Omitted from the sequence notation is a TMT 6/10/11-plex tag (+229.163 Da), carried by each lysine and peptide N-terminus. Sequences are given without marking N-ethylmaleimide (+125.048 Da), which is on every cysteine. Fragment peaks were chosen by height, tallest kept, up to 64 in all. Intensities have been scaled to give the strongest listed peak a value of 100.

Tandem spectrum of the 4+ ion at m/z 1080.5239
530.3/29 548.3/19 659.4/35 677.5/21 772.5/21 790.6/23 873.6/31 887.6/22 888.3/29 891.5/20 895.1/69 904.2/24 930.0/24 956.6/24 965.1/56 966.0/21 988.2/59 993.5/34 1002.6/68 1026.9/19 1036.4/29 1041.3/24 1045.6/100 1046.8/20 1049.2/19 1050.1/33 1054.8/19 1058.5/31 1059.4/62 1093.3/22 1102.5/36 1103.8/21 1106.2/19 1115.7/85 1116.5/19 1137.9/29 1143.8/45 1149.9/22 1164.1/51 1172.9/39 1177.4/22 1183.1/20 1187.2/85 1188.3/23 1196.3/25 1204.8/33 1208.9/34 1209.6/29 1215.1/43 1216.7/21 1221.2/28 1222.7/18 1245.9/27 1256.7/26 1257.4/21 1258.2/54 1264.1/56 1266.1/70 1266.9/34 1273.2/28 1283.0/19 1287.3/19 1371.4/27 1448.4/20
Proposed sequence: unknown

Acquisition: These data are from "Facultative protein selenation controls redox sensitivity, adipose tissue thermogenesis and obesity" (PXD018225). organism=Mus musculus. Enzyme: trypsin. Spectra from LTQ Orbitrap Velos, fragmentation method CID. Expect fragment mass errors of up to 0.5 m/z.